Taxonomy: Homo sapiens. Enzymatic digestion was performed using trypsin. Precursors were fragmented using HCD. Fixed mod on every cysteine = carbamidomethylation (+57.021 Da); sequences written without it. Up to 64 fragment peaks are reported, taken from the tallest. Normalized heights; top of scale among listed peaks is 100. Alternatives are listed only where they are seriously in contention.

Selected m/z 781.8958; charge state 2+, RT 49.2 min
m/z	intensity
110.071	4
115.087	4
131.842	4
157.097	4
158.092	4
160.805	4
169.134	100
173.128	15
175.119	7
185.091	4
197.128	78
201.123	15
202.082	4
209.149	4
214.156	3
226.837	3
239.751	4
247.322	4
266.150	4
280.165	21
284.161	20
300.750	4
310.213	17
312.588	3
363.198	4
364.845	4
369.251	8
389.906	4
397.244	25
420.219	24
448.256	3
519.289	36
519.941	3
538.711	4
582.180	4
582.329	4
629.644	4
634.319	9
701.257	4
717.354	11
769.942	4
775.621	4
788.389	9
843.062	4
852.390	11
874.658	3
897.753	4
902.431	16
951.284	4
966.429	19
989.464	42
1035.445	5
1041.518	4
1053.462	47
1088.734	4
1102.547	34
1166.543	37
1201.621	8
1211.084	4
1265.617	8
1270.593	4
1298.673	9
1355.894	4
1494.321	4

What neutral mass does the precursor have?
Applying (m/z − 1.00728) × 2 yields 1561.777 Da.

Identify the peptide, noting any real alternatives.
ISPVLSNAM(+15.99)DVGSTR, 0.99

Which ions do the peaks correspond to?
158.09 (y1-NH3), 173.13 (a2), 175.12 (y1), 201.12 (b2), 266.15 (internal SPV-H2O), 280.17 (b3-H2O), 284.16 (internal SPV), 310.21 (internal PVL), 363.20 (y3), 369.25 (a4), 397.24 (b4), 420.22 (y4), 519.29 (y5), 634.32 (y6), 717.35 (y7-CH4SO), 788.39 (y8-CH4SO), 852.39 (y8), 902.43 (y9-CH4SO), 966.43 (y9), 989.46 (y10-CH4SO), 1035.45 (y10-H2O), 1053.46 (y10), 1102.55 (y11-CH4SO), 1166.54 (y11), 1201.62 (y12-CH4SO), 1265.62 (y12), 1270.59 (b13-NH3), 1298.67 (y13-CH4SO)

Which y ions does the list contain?
y1, y3, y4, y5, y6, y8, y9, y10, y11 and y12.

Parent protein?
Coiled-coil domain-containing protein 141 (CCDC141, Q6ZP82), residues 477 to 491.